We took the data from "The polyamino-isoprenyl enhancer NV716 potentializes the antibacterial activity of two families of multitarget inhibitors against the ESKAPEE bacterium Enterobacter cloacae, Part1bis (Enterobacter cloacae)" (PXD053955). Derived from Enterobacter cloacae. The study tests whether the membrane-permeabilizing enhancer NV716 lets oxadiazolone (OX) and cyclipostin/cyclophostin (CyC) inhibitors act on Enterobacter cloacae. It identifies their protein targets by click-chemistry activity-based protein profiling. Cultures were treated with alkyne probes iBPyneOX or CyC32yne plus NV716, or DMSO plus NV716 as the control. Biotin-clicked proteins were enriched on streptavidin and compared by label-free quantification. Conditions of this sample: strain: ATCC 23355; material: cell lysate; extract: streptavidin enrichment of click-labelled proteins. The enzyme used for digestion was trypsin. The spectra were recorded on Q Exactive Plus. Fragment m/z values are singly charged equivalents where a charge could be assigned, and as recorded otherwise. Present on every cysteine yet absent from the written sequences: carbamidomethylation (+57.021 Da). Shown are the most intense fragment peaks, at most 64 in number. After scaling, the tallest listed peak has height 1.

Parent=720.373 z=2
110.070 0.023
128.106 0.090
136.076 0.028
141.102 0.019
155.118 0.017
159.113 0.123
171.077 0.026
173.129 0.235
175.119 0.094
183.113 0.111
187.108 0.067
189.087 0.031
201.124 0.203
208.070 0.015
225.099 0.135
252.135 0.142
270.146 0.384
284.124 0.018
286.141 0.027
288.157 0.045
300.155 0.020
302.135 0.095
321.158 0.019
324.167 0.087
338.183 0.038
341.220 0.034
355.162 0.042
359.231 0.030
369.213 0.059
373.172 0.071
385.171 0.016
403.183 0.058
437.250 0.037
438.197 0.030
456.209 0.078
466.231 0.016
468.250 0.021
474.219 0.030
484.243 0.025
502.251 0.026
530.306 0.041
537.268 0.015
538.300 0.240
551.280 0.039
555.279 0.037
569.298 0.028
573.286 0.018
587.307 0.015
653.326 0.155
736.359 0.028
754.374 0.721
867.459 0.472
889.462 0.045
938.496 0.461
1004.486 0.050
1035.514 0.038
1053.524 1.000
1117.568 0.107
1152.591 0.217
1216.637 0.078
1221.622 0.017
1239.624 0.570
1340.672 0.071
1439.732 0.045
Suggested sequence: VTSVDAITDTVYR (firm, 99%)
Chemical formula: C62H102N16O23
Monoisotopic mass: 1438.7304 Da
Backbone bonds with an ion: 12 of 12
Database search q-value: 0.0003
Measured neutral mass: 1438.731 Da
Assignments: y1 (175.119); y2 (338.183); y3 (437.250); y4 (538.300); y5 (653.326); y6 (754.374); y7 (867.459); y8 (938.496); y9 (1053.524); y10 (1152.591); y11 (1239.624); y12 (1340.672); b2 (201.124); b3 (288.157); b5 (502.251); b6 (573.286); y2-NH3 (321.158); y6-H2O (736.359); y9-H2O (1035.514); y11-H2O (1221.622); b2-H2O (183.113); b3-H2O (270.146); b4-H2O (369.213); b5-H2O (484.243); b6-H2O (555.279); a2 (173.129); prec (1439.732); int(SV-CO) (159.113); int(TS-H2O) (171.077); int(SV) (187.108); int(TS) (189.087); int(SVD-H2O) (284.124); int(VDA) (286.141); int(DAI) (300.155); int(SVD) (302.135); int(SVDA) (373.172); int(TSVD) (403.183); imm Y (136.076)